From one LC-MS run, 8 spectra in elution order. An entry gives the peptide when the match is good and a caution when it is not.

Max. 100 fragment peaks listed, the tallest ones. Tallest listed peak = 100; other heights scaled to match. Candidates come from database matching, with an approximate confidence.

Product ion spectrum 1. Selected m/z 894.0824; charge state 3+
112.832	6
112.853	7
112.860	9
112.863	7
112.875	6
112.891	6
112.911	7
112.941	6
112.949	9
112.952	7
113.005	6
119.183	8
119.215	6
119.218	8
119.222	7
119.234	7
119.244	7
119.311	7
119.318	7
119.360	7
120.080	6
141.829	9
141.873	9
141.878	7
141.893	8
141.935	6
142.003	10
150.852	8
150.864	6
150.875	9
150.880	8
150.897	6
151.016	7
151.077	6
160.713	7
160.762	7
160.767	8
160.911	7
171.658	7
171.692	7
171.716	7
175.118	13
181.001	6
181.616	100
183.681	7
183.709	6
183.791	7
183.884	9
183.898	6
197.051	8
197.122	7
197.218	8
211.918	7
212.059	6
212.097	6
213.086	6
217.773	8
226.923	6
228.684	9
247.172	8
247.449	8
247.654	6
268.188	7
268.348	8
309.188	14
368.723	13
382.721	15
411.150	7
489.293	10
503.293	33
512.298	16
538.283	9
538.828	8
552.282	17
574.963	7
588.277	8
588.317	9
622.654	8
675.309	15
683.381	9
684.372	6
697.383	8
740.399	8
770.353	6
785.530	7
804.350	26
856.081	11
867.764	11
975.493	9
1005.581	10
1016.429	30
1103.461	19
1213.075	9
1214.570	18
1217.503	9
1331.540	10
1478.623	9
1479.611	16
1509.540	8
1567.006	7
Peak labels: y1 = 175.118 | y4 = 588.277 | y5 = 675.309 | y6 = 804.350 | y8 = 1016.429 | y9 = 1103.461 | y10 = 1217.503 | y11 = 1331.540 | y12 = 1478.623 | b5 = 975.493 | b6++ = 552.282 | b3-H3PO4++ = 309.188 | b4-H3PO4++ = 382.721 | b6-H3PO4 = 1005.581 | b6-H3PO4++ = 503.293 | b9-H3PO4++ = 683.381 | b10-H3PO4++ = 740.399 | immonium F = 120.080
Suggested sequence: [TMTpro]-RSS[Phospho]FLQVFNNSPDESSYYR, 0.70 or [TMTpro]-RS[Phospho]SFLQVFNNSPDESSYYR, 0.30
The fragments leave the site open.
Source protein: Protein transport protein Sec23A (SEC23A, Q15436)

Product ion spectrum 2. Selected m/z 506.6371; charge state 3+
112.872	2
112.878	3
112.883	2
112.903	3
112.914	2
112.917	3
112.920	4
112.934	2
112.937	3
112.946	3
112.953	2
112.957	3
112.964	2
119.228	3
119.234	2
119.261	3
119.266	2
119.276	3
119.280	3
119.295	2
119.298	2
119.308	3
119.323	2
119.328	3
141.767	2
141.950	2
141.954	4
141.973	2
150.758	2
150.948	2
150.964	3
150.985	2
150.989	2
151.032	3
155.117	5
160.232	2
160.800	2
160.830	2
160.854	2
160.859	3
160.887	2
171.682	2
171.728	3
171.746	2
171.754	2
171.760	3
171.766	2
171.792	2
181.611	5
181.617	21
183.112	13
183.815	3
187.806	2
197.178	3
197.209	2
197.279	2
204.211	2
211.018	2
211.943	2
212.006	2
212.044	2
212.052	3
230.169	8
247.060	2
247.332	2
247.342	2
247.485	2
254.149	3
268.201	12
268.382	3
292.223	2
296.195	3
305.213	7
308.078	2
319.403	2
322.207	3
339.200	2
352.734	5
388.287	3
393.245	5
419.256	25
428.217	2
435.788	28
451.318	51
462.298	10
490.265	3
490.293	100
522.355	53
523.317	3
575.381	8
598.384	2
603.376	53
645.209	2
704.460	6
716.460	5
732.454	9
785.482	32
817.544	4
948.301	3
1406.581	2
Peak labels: y1 = 451.318 | y2 = 522.355 | b1 = 419.256 | b2 = 490.293 | b3 = 603.376 | b4 = 716.460 | y4-H3PO4 = 704.460 | y4-H3PO4++ = 352.734 | y5-H3PO4 = 817.544 | b5-H3PO4 = 785.482 | a2 = 462.298 | a3 = 575.381 | intact tag = 305.213
Suggested sequence: [TMTpro]-NALLS[Phospho]LAK[TMTpro], 0.99
Calculated monoisotopic mass: 1516.8875 Da | Source protein: Annexin A1 (ANXA1, P04083) | Residues whose order the peaks leave open: S5-L6

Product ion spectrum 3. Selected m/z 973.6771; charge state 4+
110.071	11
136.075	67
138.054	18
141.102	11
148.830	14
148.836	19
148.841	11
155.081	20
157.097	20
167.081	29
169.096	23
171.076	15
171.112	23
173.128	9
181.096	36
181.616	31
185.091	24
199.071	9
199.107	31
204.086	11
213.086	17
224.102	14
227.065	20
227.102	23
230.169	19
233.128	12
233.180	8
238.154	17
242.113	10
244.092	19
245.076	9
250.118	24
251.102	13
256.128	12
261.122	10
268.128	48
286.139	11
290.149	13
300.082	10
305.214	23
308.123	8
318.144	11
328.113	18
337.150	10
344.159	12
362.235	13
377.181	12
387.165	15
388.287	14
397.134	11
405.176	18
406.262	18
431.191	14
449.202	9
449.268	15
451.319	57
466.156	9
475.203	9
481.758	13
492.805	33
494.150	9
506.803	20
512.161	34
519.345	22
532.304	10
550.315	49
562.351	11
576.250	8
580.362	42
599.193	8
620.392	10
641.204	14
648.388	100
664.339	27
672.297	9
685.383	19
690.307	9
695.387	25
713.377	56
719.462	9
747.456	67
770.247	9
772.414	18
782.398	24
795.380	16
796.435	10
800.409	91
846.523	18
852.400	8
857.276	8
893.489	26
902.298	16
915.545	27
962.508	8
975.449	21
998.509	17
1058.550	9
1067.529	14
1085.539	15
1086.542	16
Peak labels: b1 = 362.235 | b2 = 449.268 | b3 = 550.315 | b4 = 713.377 | b5 = 800.409 | b7 = 998.509 | b8 = 1085.539 | y2-H2O = 244.092 | y2-NH3 = 245.076 | y8-H3PO4 = 902.298 | b3-H2O = 532.304 | b5-H2O = 782.398 | b8-H2O = 1067.529 | a4 = 685.383 | a5 = 772.414 | internal SPG-H2O = 224.102 | internal SPG = 242.113 | internal SPA = 256.128 | internal SPT-H2O = 268.128 | internal SPT = 286.139 | internal GYS = 308.123 | internal PGY = 318.144 | internal PDD = 328.113 | internal SPGY = 405.176 | internal TYSP = 449.202 | immonium Y = 136.075 | intact tag = 305.214 | b8 isotope = 1086.542
Suggested sequence: [TMTpro]-GSTYSPTSPGYSPTSPTYSLTSPAISPDDS[Phospho]DEEN, 0.25 or [TMTpro]-GSTYSPTSPGYSPTSPTYSLTSPAIS[Phospho]PDDSDEEN, 0.10 or [TMTpro]-GSTYSPTSPGYS[Phospho]PTSPTYSLTSPAISPDDSDEEN, 0.05 or [TMTpro]-GSTYSPTSPGYSPTS[Phospho]PTYSLTSPAISPDDSDEEN, 0.05
The fragments leave the site open.

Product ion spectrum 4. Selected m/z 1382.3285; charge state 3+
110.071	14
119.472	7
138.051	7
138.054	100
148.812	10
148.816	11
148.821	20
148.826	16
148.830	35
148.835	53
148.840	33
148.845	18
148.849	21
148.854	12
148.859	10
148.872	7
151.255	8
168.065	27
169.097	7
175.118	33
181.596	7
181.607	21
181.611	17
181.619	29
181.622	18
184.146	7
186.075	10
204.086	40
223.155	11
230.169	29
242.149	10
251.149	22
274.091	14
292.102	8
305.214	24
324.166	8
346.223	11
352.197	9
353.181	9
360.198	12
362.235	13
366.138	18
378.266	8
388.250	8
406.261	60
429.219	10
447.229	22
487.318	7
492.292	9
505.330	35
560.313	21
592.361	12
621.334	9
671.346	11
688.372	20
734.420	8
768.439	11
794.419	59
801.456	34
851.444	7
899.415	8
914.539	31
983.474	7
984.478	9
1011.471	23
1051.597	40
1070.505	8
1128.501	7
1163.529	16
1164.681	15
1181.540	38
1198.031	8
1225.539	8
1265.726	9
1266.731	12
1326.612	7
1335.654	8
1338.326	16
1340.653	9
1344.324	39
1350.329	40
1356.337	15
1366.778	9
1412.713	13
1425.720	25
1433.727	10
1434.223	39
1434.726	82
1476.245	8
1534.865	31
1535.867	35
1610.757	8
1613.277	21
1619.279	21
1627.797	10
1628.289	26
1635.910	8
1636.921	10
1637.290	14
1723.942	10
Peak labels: y1 = 175.118 | y3 = 360.198 | y4 = 447.229 | y5 = 560.313 | y6 = 688.372 | y7 = 801.456 | y8 = 914.539 | y9 = 1051.597 | y10 = 1164.681 | y11 = 1265.726 | y12 = 1366.778 | y14 = 1534.865 | y15 = 1635.910 | y27++ = 1433.727 | b1 = 406.261 | b2 = 505.330 | b3 = 592.361 | b5 = 794.419 | b6 = 851.444 | b7 = 1011.471 | y4-H2O = 429.219 | y6-NH3 = 671.346 | b2-H2O = 487.318 | b9-H3PO4 = 1181.540 | a1 = 378.266 | a7 = 983.474 | internal TLH = 352.197 | internal HLLQ = 492.292 | internal PATTLH = 621.334 | immonium H = 110.071 | intact tag = 305.214 | a7 isotope = 984.478 | y11 isotope = 1266.731 | y14 isotope = 1535.867 | y15 isotope = 1636.921
Suggested sequence: [TMTpro]-TVSSDGC[Carbamidomethyl]ST[Phospho]PSREEGGC[Carbamidomethyl]SLASTPATTLHLLQLSGQR, 0.60 or [TMTpro]-TVSSDGC[Carbamidomethyl]S[Phospho]TPSREEGGC[Carbamidomethyl]SLASTPATTLHLLQLSGQR, 0.20 or [TMTpro]-TVSSDGC[Carbamidomethyl]STPSREEGGC[Carbamidomethyl]SLAS[Phospho]TPATTLHLLQLSGQR, 0.10 or [TMTpro]-TVSSDGC[Carbamidomethyl]STPSREEGGC[Carbamidomethyl]S[Phospho]LASTPATTLHLLQLSGQR, 0.05
The fragments leave the site open.
Source protein: TP53-binding protein 1 (TP53BP1, Q12888)

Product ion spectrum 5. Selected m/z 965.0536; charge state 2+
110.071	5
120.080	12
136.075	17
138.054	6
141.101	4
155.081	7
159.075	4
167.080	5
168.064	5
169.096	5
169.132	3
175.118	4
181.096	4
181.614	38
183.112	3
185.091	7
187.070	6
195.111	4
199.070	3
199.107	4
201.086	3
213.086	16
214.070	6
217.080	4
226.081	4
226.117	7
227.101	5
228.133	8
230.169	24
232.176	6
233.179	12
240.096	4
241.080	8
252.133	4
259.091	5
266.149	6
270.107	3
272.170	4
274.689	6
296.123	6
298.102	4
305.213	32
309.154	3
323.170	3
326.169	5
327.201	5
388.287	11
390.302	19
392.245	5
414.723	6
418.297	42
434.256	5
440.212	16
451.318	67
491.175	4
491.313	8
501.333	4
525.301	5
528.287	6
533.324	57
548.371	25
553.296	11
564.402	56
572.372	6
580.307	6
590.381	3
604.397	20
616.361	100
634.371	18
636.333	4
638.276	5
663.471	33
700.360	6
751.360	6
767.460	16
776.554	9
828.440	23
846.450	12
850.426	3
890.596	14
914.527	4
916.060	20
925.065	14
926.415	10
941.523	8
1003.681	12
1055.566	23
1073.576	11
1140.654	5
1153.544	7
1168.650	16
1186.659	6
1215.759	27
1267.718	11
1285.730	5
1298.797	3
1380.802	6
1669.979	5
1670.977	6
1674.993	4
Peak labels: y1 = 451.318 | y2 = 564.402 | y3 = 663.471 | y4 = 776.554 | y5 = 890.596 | y6 = 1003.681 | y8 = 1215.759 | b1 = 418.297 | b2 = 533.324 | b5 = 926.415 | b7 = 1153.544 | y9-H3PO4 = 1298.797 | b3-H3PO4 = 616.361 | b5-H3PO4 = 828.440 | b6-H3PO4 = 941.523 | b7-H3PO4 = 1055.566 | b8-H3PO4 = 1168.650 | b9-H3PO4 = 1267.718 | b10-H3PO4 = 1380.802 | a1 = 390.302 | parent-H3PO4++ = 916.060 | internal PD-CO = 185.091 | internal PD = 213.086 | internal IN = 228.133 | internal PDI = 326.169 | internal NIV = 327.201 | internal PDIN = 440.212 | internal PDINI = 553.296 | intact tag = 305.213
Suggested sequence: [TMTpro]-LDT[Phospho]PDINIVLK[TMTpro], 0.99
Calculated monoisotopic mass: 1928.0881 Da | Source protein: NK-tumor recognition protein (NKTR, P30414) | Residues whose order the peaks leave open: P4-D5

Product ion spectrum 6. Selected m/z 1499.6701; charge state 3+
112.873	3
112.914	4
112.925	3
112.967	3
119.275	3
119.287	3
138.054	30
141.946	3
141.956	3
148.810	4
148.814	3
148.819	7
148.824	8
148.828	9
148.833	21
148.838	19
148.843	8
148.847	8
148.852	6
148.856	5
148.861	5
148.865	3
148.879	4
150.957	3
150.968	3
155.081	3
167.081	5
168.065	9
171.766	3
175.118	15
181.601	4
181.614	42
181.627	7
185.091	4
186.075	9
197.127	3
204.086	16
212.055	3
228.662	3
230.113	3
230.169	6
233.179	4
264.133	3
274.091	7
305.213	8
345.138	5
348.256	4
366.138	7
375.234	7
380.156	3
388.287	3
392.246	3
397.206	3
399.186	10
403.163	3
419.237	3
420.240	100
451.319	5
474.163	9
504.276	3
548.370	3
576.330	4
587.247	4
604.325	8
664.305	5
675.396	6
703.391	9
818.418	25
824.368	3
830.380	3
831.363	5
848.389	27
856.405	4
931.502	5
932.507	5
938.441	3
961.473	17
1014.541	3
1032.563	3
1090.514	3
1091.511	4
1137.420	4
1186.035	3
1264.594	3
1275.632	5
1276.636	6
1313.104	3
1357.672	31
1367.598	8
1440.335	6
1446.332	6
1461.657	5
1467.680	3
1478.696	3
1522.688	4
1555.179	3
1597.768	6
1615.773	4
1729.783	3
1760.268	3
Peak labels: y1 = 175.118 | y3 = 375.234 | y4 = 504.276 | y5 = 664.305 | y7 = 848.389 | y8 = 961.473 | y9 = 1090.514 | y12 = 1357.672 | b1 = 420.240 | b3 = 604.325 | b4 = 703.391 | b5 = 818.418 | b6 = 931.502 | b9 = 1275.632 | y7-H2O = 830.380 | y7-NH3 = 831.363 | b7-H2O = 1014.541 | a1 = 392.246 | a3 = 576.330 | a4 = 675.396 | internal TQD = 345.138 | internal PGLE = 397.206 | internal PSVD = 399.186 | internal C[Carbamidomethyl]EL = 403.163 | internal PSC[Carbamidomethyl]E = 474.163 | internal PSC[Carbamidomethyl]EL = 587.247 | intact tag = 305.213 | b6 isotope = 932.507 | y9 isotope = 1091.511 | b9 isotope = 1276.636
Suggested sequence: [TMTpro]-DPSVDITQDLVDESEEERFDDM[Oxidation]SS[Phospho]PGLELPSC[Carbamidomethyl]ELSR, 0.70 or [TMTpro]-DPSVDITQDLVDESEEERFDDM[Oxidation]S[Phospho]SPGLELPSC[Carbamidomethyl]ELSR, 0.10 or [TMTpro]-DPSVDITQDLVDES[Phospho]EEERFDDM[Oxidation]SSPGLELPSC[Carbamidomethyl]ELSR, 0.05
The fragments leave the site open.
Source protein: Serine/threonine-protein phosphatase 4 regulatory subunit 3A (PPP4R3A, Q6IN85)

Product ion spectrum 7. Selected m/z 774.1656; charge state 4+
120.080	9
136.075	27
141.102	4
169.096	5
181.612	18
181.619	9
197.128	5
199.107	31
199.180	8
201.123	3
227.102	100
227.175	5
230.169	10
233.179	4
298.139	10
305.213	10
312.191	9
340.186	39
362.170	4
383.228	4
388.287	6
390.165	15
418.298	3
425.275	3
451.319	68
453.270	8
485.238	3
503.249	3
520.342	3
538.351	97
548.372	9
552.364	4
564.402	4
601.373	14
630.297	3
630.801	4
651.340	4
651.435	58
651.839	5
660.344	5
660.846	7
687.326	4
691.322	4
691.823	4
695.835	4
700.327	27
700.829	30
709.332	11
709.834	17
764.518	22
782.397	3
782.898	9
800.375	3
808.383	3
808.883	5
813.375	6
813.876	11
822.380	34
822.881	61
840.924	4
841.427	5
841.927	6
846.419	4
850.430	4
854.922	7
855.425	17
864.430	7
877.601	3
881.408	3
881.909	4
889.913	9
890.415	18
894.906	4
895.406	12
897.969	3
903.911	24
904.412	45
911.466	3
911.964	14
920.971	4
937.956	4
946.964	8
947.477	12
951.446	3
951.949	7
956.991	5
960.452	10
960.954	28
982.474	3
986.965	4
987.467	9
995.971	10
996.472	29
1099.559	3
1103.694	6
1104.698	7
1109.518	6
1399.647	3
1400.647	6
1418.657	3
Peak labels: y1 = 451.319 | y2 = 538.351 | y3 = 651.435 | y4 = 764.518 | y5 = 877.601 | y7 = 1103.694 | y20+++ = 911.466 | b6 = 1099.559 | b7++ = 630.297 | b9++ = 709.332 | b11++ = 822.380 | b12++ = 903.911 | b13++ = 960.452 | b14++ = 995.971 | y2-H2O = 520.342 | b3-H2O = 601.373 | b9-H2O = 1399.647 | b9-H3PO4++ = 660.344 | b9-H2O++ = 700.327 | b11-H2O++ = 813.375 | b12-H3PO4++ = 854.922 | b12-H2O++ = 894.906 | b12-NH3++ = 895.406 | b13-H2O++ = 951.446 | b13-NH3++ = 951.949 | b14-H2O++ = 986.965 | b14-NH3++ = 987.467 | internal AP-CO = 141.102 | internal AP = 169.096 | internal TP = 199.107 | internal II-CO = 199.180 | internal LS = 201.123 | internal PE = 227.102 | internal II = 227.175 | internal APE = 298.139 | internal PEI = 340.186 | internal PEY = 390.165 | internal PEII = 453.270 | internal PEYL = 503.249 | immonium Y = 136.075 | intact tag = 305.213 | b7++ isotope = 630.801 | b9-H3PO4++ isotope = 660.846 | b9-H2O++ isotope = 700.829 | b9++ isotope = 709.834 | b11-H2O++ isotope = 813.876 | b11++ isotope = 822.881 | b12++ isotope = 904.412 | y7 isotope = 1104.698
Suggested sequence: [TMTpro]-GRTWT[Phospho]LC[Carbamidomethyl]GTPEYLAPEIILSK[TMTpro], 0.75 or [TMTpro]-GRT[Phospho]WTLC[Carbamidomethyl]GTPEYLAPEIILSK[TMTpro], 0.15 or [TMTpro]-GRTWTLC[Carbamidomethyl]GT[Phospho]PEYLAPEIILSK[TMTpro], 0.05
The fragments leave the site open.

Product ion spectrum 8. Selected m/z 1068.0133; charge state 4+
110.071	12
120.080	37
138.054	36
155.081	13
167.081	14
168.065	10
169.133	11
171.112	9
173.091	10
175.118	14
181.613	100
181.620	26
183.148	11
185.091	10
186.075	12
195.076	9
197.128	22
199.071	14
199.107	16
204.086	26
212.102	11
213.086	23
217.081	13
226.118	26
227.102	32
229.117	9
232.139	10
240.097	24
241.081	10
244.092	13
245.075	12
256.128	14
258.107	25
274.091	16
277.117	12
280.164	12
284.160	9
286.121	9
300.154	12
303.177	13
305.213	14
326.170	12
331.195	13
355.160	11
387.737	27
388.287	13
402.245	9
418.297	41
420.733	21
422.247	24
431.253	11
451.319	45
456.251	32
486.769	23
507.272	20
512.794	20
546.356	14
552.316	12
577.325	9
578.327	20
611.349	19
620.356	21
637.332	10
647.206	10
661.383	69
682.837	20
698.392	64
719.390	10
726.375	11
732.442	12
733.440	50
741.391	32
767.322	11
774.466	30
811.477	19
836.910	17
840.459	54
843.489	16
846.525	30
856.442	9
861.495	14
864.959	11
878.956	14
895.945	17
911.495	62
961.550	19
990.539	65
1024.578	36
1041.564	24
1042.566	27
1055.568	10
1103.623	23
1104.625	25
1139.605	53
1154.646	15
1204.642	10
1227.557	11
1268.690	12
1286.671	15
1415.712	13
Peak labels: -
Suggested sequence: unidentified

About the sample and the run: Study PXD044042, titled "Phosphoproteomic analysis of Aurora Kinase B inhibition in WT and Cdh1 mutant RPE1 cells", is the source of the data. Sample: Homo sapiens. Experimental condition: strain: RPE1; material: cells; tmt mix: wild type and Cdh1 mutant, barasertib and untreated. Proteins were proteolysed with trypsin. MS2 spectra: HCD, acquired on Orbitrap Eclipse.